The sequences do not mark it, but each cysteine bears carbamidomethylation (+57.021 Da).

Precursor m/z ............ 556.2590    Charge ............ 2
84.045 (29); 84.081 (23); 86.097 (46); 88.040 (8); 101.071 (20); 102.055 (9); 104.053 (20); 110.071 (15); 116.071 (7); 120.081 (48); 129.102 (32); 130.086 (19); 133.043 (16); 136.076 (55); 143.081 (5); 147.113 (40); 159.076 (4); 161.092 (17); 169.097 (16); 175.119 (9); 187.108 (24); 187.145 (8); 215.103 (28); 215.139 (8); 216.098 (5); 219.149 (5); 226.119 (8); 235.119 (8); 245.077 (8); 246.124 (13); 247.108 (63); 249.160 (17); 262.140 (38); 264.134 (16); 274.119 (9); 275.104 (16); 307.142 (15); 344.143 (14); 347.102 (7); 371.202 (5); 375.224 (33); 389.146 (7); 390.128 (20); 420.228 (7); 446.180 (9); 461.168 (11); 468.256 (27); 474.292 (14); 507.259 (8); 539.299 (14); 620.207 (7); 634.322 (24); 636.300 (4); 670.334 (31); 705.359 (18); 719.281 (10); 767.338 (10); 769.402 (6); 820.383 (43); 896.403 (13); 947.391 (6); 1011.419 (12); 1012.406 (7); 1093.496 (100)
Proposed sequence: QYDACVLDK
Reliability: confident
PTMs: only the fixed ones
Elemental formula: C47H74N12O17S
Theoretical neutral mass: 1110.5016 Da
Protein match: NADH dehydrogenase [ubiquinone] 1 alpha subcomplex subunit 8 (NEMVEDRAFT_v1g17799, A7SPN0)
Taxon: Nematostella vectensis
Precursor neutral mass: 1110.503 Da
Residues the ladder does not order: Q1-Y2
Peak annotations: [(136.076, "Y immonium"), (86.097, "L/I immonium"), (820.383, "y7+"), (147.113, "y1+"), (262.140, "y2+"), (375.224, "y3+"), (129.102, "y1-H2O+"), (84.045, "Q-NH3 immonium"), (634.322, "y5+"), (84.081, "K-NH3 immonium"), (390.128, "b3-NH3+"), (101.071, "a1+"), (130.086, "y1-NH3+"), (705.359, "y6+"), (133.043, "C(cam) immonium"), (264.134, "a2+"), (275.104, "b2-NH3+"), (474.292, "y4+"), (461.168, "b4-NH3+"), (719.281, "b6-H2O+"), (274.119, "b2-H2O+"), (88.040, "D immonium"), (389.146, "b3-H2O+"), (347.102, "int. DAC"), (620.207, "b5-H2O+"), (947.391, "b8-H2O+")]

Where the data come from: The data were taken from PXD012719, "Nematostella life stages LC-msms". Sampled organism(s): Nematostella vectensis. Digested with trypsin. Data acquired on Q Exactive. Where isotope peaks gave a fragment's charge, it was converted to its singly charged m/z.